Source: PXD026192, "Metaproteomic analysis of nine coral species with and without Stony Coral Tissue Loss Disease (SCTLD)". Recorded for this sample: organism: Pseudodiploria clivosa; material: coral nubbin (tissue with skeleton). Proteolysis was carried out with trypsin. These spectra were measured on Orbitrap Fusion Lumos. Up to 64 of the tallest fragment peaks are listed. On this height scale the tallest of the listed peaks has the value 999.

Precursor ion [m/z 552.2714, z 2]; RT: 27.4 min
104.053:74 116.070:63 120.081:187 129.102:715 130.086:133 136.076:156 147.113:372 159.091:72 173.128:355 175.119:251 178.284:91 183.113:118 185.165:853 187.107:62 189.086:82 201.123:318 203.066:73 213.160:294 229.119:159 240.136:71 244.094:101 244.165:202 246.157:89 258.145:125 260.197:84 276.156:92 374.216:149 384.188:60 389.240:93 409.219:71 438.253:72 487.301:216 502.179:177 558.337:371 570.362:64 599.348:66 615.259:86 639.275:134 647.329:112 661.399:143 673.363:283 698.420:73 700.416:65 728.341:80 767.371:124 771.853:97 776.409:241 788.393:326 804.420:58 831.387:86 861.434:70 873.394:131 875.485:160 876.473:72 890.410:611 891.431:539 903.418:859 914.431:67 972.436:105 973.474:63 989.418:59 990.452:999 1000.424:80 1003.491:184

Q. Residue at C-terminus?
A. R = arginine.

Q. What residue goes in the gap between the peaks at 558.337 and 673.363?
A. Delta = 115.026; match: aspartate (D) (residue mass 115.027).

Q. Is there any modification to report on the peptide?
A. No, none.

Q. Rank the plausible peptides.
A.
#1 LSDDDALQAR 0.99

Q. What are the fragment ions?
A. 173.128 is a2; 175.119 is y1; 183.113 is b2-H2O; 201.123 is b2; 246.157 is y2; 374.216 is y3; 487.301 is y4; 558.337 is y5; 673.363 is y6; 788.393 is y7; 903.418 is y8; 972.436 is y9-H2O; 990.452 is y9